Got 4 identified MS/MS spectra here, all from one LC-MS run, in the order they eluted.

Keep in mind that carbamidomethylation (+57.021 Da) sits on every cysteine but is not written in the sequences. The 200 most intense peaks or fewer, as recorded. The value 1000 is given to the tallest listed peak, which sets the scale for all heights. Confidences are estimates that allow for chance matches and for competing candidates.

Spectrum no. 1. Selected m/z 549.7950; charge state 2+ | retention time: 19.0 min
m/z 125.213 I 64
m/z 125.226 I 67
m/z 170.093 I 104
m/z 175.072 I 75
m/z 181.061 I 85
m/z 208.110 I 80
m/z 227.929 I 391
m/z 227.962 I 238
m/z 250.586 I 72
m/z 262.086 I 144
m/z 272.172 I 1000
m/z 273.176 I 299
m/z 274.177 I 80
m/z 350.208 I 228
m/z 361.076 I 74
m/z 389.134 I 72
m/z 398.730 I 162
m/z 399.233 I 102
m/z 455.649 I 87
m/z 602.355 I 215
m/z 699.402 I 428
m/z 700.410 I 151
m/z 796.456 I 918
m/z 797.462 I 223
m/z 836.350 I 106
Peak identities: 602.355 y6, 699.402 y7 +P, 350.208 y7²⁺, 796.456 y8 +P, 398.730 y8²⁺, 175.072 b2 +SS, 399.233 y8²⁺ M+1, 700.410 y7 M+1, 797.462 y8 M+1
Best candidate: SSQPPPLSSAK (good, 90%)

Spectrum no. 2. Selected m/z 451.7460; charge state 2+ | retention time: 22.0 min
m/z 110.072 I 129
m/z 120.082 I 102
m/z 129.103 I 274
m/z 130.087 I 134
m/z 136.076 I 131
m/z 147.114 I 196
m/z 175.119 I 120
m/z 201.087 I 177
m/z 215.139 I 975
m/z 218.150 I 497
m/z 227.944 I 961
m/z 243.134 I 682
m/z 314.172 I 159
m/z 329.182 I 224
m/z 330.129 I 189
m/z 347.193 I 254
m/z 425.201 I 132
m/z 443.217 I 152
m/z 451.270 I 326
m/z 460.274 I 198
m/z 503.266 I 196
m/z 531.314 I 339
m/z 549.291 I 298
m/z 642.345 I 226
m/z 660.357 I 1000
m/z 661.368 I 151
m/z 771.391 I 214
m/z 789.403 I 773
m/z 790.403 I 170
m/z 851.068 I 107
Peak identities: 147.114 y1 +K, 218.150 y2 +A, 347.193 y3 +E, 460.274 y4 +L, 531.314 y5 +A, 660.357 y6 +E, 789.403 y7 +E, 243.134 b2 +LE, 443.217 b4 +EA, 129.103 y1-H2O, 130.087 y1-NH3, 329.182 y3-H2O, 642.345 y6-H2O, 771.391 y7-H2O, 425.201 b4-H2O, 215.139 a2, 201.087 int. EA, 314.172 int. EAL, 330.129 int. EEA, 790.403 y7 M+1
Best candidate: LEEALEAK (firm, 99%)

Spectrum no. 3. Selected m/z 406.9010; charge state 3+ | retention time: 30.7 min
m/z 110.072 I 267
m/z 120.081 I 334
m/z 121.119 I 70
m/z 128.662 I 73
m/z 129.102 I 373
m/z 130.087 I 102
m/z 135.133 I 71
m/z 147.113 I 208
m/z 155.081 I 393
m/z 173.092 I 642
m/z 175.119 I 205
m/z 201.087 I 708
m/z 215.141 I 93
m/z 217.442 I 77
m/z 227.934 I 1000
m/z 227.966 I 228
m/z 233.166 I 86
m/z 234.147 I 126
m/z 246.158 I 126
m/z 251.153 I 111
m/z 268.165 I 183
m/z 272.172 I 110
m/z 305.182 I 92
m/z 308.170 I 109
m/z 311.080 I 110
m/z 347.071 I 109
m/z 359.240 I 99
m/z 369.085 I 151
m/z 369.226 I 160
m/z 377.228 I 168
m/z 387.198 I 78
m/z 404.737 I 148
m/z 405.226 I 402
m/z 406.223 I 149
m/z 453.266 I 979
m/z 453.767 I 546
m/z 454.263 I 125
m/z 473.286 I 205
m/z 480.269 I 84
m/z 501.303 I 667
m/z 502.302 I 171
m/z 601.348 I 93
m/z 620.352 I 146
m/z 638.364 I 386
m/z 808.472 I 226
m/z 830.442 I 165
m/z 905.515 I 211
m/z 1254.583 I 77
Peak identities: 147.113 y1 +K, 234.147 y2 +S, 305.182 y3 +A, 501.303 y5 +PV, 251.153 y5²⁺, 638.364 y6 +H, 808.472 y8 +GI, 404.737 y8²⁺, 905.515 y9 +P, 453.266 y9²⁺, 201.087 b2 +AE, 129.102 y1-H2O, 130.087 y1-NH3, 620.352 y6-H2O, 173.092 a2, 155.081 int. PG, 268.165 int. LPG, 308.170 int. GIH, 405.226 int. PGIH, 601.348 int. PGIHPV, 110.072 imm H, 453.767 y9²⁺ M+1, 502.302 y5 M+1
Best candidate: AELPGIHPVASK (firm, 99%)
Organism: Heterocephalus glaber

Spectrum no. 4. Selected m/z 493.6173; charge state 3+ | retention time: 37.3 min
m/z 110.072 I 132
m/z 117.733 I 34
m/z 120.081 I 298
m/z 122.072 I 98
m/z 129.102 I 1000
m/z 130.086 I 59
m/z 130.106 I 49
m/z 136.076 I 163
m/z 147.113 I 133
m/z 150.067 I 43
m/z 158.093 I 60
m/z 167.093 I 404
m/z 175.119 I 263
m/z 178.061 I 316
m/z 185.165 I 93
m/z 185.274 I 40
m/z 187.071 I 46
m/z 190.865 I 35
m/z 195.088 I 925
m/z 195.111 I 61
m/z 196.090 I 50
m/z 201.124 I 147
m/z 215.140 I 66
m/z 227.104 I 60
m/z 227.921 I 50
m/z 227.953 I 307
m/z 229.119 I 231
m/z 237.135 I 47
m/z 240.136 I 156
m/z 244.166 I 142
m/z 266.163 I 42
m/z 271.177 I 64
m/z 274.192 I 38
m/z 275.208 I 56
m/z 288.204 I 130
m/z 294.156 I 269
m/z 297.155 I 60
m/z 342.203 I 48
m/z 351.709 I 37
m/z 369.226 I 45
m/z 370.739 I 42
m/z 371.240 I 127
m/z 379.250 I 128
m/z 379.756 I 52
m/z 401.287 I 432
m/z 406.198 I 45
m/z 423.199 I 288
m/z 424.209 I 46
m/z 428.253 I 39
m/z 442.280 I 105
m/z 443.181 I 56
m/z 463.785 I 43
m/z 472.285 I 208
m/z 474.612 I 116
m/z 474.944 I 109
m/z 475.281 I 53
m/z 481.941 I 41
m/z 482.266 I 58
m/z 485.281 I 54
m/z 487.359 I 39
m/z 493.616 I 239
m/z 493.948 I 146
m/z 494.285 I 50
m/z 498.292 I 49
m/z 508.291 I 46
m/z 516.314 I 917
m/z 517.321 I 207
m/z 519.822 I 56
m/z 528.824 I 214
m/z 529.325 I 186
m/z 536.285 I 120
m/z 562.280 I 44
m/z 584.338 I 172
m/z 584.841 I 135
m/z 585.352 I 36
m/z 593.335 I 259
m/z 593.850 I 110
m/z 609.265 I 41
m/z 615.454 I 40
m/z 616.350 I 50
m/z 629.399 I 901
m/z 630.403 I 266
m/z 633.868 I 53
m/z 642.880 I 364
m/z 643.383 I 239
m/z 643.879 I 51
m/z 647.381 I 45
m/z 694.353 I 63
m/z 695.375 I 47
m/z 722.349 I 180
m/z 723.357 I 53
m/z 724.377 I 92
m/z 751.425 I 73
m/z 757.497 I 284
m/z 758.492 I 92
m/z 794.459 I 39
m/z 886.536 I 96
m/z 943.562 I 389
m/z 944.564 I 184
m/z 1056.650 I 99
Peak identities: 175.119 y1 +R, 288.204 y2 +I, 401.287 y3 +I, 516.314 y4 +D, 629.399 y5 +L, 757.497 y6 +K, 379.250 y6²⁺, 886.536 y7 +E, 943.562 y8 +G, 472.285 y8²⁺, 1056.650 y9 +I, 528.824 y9²⁺, 642.880 y11²⁺ +VE, 474.612 y12³⁺ +H, 195.088 b2 +GH, 294.156 b3 +V, 423.199 b4 +E, 536.285 b5 +I, 297.155 b6²⁺ +G, 722.349 b7 +E, 482.266 b9²⁺ +KL, 158.093 y1-NH3, 271.177 y2-NH3, 370.739 y6-NH3²⁺, 519.822 y9-H2O²⁺, 584.338 y10-H2O²⁺, 633.868 y11-H2O²⁺, 167.093 a2, 266.163 a3, 508.291 a5, 694.353 a7, 493.616 parent³⁺, 187.071 int. GE, 201.124 int. VE-CO, 229.119 int. VE, 237.135 int. HV, 342.203 int. VEI, 428.253 int. IGEK, 110.072 imm H, 196.090 b2 M+1, 474.944 y12³⁺ M+1, 475.281 y12³⁺ M+2, 493.948 parent³⁺ M+1, 494.285 parent³⁺ M+2, 517.321 y4 M+1, 529.325 y9²⁺ M+1, 584.841 y10-H2O²⁺ M+1, 630.403 y5 M+1, 643.383 y11²⁺ M+1, 643.879 y11²⁺ M+2, 723.357 b7 M+1, 944.564 y8 M+1
Best candidate: GHVEIGEKLDIIR (firm, 99%)

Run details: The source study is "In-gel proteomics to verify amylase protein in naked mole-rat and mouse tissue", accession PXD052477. Species in the dataset: Mus musculus and Heterocephalus glaber. The study asks how naked mole-rat hearts handle glycogen under anoxia and whether amylase protein is present in naked mole-rat and mouse organs. Heart, liver and brain homogenates from both species were separated by SDS-PAGE, and bands in the expected amylase size ranges were excised and analysed by proteomics to verify amylase. Recorded for this sample: extract: in-gel tryptic digest. Protease used: trypsin. Instrument = Orbitrap Exploris 480; fragmentation = HCD.